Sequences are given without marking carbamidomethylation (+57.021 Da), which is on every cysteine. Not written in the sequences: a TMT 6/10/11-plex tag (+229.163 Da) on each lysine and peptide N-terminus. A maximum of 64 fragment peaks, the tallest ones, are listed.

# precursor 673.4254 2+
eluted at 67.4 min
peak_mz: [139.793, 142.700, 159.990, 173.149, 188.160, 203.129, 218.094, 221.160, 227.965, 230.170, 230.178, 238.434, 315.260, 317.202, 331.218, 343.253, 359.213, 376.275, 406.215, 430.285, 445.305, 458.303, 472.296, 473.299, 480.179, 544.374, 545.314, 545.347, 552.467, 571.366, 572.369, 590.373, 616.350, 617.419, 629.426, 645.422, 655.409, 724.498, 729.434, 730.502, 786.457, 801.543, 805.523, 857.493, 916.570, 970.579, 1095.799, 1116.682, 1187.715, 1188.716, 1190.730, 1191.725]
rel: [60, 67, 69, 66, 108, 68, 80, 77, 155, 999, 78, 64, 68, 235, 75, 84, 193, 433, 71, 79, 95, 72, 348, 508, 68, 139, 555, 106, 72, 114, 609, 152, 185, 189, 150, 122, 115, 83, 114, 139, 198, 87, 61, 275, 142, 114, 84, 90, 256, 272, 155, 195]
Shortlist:
* SLDALGAIK: 0.99
PTMs: only the fixed ones
Formula: C55[13C]8H110N12[15N]2O17
Theoretical neutral mass: 1344.8382 Da
Precursor mass error: -1.5 ppm
Protein match: ATP-dependent RNA helicase DHX33 (ath, Q9VL25)
Residues: 466-474
Residues whose order the peaks leave open: none
Identified fragments: [(230.170, "cleaved tag"), (545.314, "b3"), (376.275, "y1"), (857.493, "b7"), (317.202, "b1"), (786.457, "b6"), (617.419, "y4"), (616.350, "b4"), (916.570, "y7"), (730.502, "y5"), (970.579, "b8"), (729.434, "b5"), (801.543, "y6"), (430.285, "b2")]

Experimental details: Organism: Drosophila melanogaster. Recorded for this sample: material: embryos; time: 18-24 h after egg laying; extract: anti-HA immunoprecipitation; mixed conditions: BRWD3-HA IP and Oregon-R control IP, 3 replicates each. enzyme=trypsin. Fragmentation by HCD; spectra measured on Orbitrap Fusion.